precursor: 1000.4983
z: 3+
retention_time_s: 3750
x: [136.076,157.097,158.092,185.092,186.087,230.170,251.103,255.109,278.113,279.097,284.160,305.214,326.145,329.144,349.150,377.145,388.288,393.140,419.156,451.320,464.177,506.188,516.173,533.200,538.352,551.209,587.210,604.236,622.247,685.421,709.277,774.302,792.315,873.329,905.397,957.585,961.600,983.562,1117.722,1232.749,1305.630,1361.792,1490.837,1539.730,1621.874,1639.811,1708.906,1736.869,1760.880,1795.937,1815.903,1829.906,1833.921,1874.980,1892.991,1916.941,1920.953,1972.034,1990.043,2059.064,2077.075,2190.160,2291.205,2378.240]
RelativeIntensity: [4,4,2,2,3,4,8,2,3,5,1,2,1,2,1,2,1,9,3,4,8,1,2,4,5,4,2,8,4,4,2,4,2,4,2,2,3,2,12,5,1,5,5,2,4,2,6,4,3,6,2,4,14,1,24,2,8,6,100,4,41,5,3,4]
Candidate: DYNASASTISPPSSMEEDK[TMTpro]FSK[TMTpro]
Confidence: 0.99
Calculated mass: 2998.4727 Da
Error: +0.1 ppm
Intensity explained: 80%
Bonds covered: 20 of 21
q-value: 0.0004
Protein match: Microtubule-associated protein 1B (Map1b, P15205)
Protein positions: 1192-1213
Protein's organism: Rattus norvegicus
Neutral mass: 2998.473 Da
Order taken from the database: D1-Y2
Assignments: y1 +K[TMTpro] = 451.320, y2 +S = 538.352, y3 +F = 685.421, y4 +K[TMTpro] = 1117.722, y5 +D = 1232.749, y6 +E = 1361.792, y7 +E = 1490.837, y8 +M = 1621.874, y9 +S = 1708.906, y10 +S = 1795.937, y11 +P = 1892.991, y12 +P = 1990.043, y13 +S = 2077.075, y14 +I = 2190.160, y15 +T = 2291.205, y16 +S = 2378.240, b2 +DY = 279.097, b3 +N = 393.140, b4 +A = 464.177, b5 +S = 551.209, b6 +A = 622.247, b7 +S = 709.277, y11-18 = 1874.980, y12-18 = 1972.034, y13-18 = 2059.064, b5-18 = 533.200, b6-18 = 604.236, b8-18 = 792.315, b9-18 = 905.397, a2 = 251.103, internal SP-28 = 157.097, internal NA-28 = 158.092, internal SP = 185.092, internal NA = 186.087, internal YN = 278.113, internal YNA = 349.150, immonium Y = 136.076, whole tag = 305.214

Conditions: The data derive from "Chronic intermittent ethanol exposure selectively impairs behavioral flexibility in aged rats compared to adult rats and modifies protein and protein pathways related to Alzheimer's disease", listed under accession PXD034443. Biological source: Rattus norvegicus. The sample: material: hippocampus; time: young adult (8 weeks old at start); tmt mix: ethanol gavage and water gavage rats; fraction: 17. Proteolysis was carried out with trypsin. Instrument = Q Exactive HF.